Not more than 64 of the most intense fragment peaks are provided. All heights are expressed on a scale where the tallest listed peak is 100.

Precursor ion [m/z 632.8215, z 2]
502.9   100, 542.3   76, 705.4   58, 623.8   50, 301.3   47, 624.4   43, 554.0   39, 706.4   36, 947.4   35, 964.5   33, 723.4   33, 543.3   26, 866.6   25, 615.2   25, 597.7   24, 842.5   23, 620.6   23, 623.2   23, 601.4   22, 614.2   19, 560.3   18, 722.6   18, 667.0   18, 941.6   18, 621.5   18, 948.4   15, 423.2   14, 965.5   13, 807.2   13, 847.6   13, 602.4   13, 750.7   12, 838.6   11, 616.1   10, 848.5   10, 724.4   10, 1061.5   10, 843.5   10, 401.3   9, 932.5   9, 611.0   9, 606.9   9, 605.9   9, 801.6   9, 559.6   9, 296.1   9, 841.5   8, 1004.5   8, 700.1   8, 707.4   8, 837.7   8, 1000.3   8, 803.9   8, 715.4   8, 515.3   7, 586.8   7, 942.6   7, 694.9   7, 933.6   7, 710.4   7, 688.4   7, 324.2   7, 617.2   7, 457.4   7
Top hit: C[Carbamidomethyl]YVSANIGVPGK
Posterior probability: 98%
Calculated monoisotopic mass: 1263.6282 Da
Cleavages seen: 5 of 11
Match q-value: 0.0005
Precursor neutral mass: 1263.628 Da
Assignments:
y3: 301.3
y5: 457.4
y9: 842.5
y10: 941.6
b2: 324.2
b3: 423.2
b9: 964.5
b10: 1061.5
a2: 296.1
prec-H2O++: 623.8
y9 13C: 843.5
y10 13C: 942.6
b9 13C: 965.5

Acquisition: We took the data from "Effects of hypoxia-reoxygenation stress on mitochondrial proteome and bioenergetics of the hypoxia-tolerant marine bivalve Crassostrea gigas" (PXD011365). Taxonomy: Magallana gigas. Conditions of this sample: material: gill mitochondria; extract: phosphoprotein-enriched mitochondrial proteins. Enzyme: trypsin. MS2 resolution: low (0.5 m/z tolerance).